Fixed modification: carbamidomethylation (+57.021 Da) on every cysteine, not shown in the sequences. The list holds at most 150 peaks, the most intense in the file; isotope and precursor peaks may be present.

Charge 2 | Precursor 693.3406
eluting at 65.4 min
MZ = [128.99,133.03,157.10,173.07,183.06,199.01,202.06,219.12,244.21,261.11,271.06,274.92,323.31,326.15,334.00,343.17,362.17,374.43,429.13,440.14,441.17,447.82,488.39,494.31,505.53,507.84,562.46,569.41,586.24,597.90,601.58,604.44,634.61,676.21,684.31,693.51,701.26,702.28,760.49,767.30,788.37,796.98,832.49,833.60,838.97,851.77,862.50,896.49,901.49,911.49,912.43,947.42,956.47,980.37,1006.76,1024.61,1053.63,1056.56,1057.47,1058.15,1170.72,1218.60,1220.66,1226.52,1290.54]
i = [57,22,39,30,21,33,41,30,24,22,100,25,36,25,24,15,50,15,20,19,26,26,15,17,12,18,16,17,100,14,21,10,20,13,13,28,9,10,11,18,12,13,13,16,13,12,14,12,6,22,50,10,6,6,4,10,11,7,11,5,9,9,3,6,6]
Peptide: SNCLPLDPDLNK (very high)
Calculated monoisotopic mass: 1384.6657 Da
Error: +0.7 ppm
Bond coverage: 6 of 11
Protein match: Angiotensin-converting enzyme (ace, E7FFA5)
Taxon: Danio rerio
Observed mass: 1384.667 Da
Residues whose order the peaks leave open: S1-N2, P5-L6, P8-L10, N11-K12
Peak labels: 128.99 [y1-H2O], 202.06 [b2], 261.11 [y2], 334.00 [a3], 362.17 [b3], 586.24 [y5], 701.26 [y6], 911.49 [y8], 1024.61 [y9]

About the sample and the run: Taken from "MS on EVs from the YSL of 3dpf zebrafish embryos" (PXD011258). The specimen is from Danio rerio. Proteolysis: trypsin. Peptides were fragmented with HCD and the spectra were recorded on LTQ Orbitrap. Low-resolution MS/MS; allow 0.5 m/z on fragment masses.